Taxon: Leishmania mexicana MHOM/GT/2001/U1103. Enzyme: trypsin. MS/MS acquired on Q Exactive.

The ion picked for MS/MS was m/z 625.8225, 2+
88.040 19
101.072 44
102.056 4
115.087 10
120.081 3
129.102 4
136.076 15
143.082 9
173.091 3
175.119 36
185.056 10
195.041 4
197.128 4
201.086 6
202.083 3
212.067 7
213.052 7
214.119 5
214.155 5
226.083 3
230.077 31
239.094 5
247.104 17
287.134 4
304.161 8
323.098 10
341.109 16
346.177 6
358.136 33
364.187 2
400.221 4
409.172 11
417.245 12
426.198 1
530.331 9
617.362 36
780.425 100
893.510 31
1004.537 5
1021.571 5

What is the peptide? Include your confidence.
{"DNQIYSIIER": 0.99}

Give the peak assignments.
175.119 -> y1, 304.161 -> y2, 417.245 -> y3, 530.331 -> y4, 617.362 -> y5, 780.425 -> y6, 893.510 -> y7, 1021.571 -> y8, 230.077 -> b2, 358.136 -> b3, 287.134 -> y2-17, 400.221 -> y3-17, 1004.537 -> y8-17, 212.067 -> b2-18, 213.052 -> b2-17, 341.109 -> b3-17, 88.040 -> a1, 202.083 -> a2, 346.177 -> int. IYS-18, 364.187 -> int. IYS, 101.072 -> immonium Q, 102.056 -> immonium E, 136.076 -> immonium Y